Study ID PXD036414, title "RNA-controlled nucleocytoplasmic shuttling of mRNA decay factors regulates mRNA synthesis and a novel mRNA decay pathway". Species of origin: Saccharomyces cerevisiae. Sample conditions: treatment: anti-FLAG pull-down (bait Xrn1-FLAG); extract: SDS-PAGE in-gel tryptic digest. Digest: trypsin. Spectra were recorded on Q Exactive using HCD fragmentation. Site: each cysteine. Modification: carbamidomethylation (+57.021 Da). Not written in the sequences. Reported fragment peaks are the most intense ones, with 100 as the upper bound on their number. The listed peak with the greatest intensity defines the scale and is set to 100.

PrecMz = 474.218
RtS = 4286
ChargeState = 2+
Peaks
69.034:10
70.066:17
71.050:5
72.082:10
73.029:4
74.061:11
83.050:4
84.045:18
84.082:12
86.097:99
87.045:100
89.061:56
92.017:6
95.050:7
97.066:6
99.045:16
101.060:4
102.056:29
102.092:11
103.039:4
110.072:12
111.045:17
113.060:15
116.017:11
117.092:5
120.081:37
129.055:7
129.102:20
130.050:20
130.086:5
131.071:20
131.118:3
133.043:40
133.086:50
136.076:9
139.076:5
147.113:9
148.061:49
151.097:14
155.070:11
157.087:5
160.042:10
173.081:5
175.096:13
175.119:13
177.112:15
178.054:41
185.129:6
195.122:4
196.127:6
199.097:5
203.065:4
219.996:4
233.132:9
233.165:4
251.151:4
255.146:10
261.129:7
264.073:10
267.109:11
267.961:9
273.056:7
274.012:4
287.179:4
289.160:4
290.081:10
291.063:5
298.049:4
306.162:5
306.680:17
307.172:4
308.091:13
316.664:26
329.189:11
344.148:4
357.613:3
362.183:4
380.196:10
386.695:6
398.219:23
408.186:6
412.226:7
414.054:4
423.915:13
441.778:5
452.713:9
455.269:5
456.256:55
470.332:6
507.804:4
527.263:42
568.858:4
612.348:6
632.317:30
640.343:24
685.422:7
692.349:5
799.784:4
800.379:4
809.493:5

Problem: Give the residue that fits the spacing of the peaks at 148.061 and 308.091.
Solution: For a gap of 160.030, the match is cysteine (C) with carbamidomethylation, with residue mass 160.031.

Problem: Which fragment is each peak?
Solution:
y1	148.061
y2	308.091
b3	398.219
b4	527.263
b5	640.343
b6	800.379
y1-H2O	130.050
y2-H2O	290.081
a2	233.165
a5	612.348
IHE-H2O internal	362.183
IHE internal	380.196
Imm-E-H2O	84.045
Imm-L/I	86.097
Imm-E	102.056
Imm-H	110.072
Imm-F	120.081
Imm-C(cam)	133.043

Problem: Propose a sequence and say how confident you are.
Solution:
1. FIHELCE (prob. 98%)

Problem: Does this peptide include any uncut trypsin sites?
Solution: The peptide contains none.

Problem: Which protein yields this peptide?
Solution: Multifunctional tryptophan biosynthesis protein (TRP3, P00937), residues 478 to 484.

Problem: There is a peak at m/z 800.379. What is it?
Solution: That peak, m/z 800.379, is b6: the first 6 residues (FIHELC), charge 1+.

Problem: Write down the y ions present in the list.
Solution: y1 and y2.